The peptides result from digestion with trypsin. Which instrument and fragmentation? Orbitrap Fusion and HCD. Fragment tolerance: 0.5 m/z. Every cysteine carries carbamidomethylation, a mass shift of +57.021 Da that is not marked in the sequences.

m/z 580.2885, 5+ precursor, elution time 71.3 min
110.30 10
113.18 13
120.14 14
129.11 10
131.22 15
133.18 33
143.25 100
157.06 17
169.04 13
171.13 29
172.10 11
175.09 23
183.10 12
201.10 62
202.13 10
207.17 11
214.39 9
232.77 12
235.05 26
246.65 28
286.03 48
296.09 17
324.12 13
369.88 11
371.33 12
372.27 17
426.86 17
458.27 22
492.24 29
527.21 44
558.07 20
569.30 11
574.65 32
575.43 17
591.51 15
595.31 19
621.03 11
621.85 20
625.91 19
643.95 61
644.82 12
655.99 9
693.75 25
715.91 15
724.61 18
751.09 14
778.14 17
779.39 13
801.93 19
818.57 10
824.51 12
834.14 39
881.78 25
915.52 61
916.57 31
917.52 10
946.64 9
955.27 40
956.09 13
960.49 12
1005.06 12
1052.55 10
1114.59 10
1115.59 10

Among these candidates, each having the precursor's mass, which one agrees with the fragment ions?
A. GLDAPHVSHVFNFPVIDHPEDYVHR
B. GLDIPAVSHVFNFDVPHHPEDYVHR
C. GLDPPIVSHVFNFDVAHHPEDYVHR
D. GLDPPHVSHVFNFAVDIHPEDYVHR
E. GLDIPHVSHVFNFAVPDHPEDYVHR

B = GLDIPAVSHVFNFDVPHHPEDYVHR. b and y ions matched: 13 for A, 22 for B, 15 for C, 13 for D and 13 for E.

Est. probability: 99%
Assignments: 120.14 = F immonium; 143.25 = a(2); 157.06 = y(1)-H2O or y(2)++; 171.13 = b(2); 175.09 = y(1); 286.03 = b(3); 458.27 = y(7)++; 527.21 = y(8)++; 574.65 = y(4); 595.31 = y(9)++; 625.91 = b(12)++; 643.95 = y(10)++; 715.91 = y(17)+++; 751.09 = y(12)++; 818.57 = y(6); 824.51 = y(13)++; 834.14 = y(21)+++; 881.78 = y(14)++; 915.52 = y(7); 916.57 = y(7) 13C; 955.27 = y(15)++; 1052.55 = y(8)